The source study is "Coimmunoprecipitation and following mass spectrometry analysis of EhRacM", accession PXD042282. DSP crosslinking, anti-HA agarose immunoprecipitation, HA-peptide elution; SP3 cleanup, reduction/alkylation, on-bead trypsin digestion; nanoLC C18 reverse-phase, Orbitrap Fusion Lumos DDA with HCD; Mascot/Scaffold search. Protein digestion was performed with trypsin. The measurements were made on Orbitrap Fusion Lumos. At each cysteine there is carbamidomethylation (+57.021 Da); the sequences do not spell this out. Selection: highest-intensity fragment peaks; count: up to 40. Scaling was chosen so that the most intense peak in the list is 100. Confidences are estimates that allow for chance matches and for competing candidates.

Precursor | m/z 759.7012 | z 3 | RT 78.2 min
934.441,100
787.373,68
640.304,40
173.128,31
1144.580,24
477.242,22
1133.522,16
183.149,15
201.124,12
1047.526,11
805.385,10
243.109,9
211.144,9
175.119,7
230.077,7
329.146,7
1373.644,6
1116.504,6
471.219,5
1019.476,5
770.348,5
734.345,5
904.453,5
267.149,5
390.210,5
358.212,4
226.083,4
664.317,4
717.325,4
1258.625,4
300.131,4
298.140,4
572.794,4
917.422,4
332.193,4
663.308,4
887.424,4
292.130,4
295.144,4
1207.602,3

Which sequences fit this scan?
  SLNQGYAAVDNPLFFYSNTR (0.99)

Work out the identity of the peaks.
mz,ion
173.128,a2
175.119,y1
183.149,int(PL-CO)
201.124,b2
211.144,int(PL)
230.077,int(DN)
243.109,int(NQ)
267.149,int(FF-CO)
292.130,int(GYA)
295.144,int(FF)
298.140,b3-NH3
300.131,int(NQG)
329.146,int(VDN)
358.212,int(PLF)
390.210,y3
477.242,y4
572.794,y9^2
640.304,y5
663.308,b6
717.325,b7-NH3
734.345,b7
770.348,y6-NH3
787.373,y6
805.385,b8
887.424,b9-NH3
904.453,b9
917.422,y7-NH3
934.441,y7
1019.476,b10
1047.526,y8
1116.504,b11-NH3
1133.522,b11
1144.580,y9
1258.625,y10
1373.644,y11

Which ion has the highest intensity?
Ion y7 is the peak at m/z 934.441: the last 7 residues (FFYSNTR), charge 1+.

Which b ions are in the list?
b2, b6, b7, b8, b9, b10 and b11.

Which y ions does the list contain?
y1, y3, y4, y5, y6, y7, y8, y9, y10 and y11.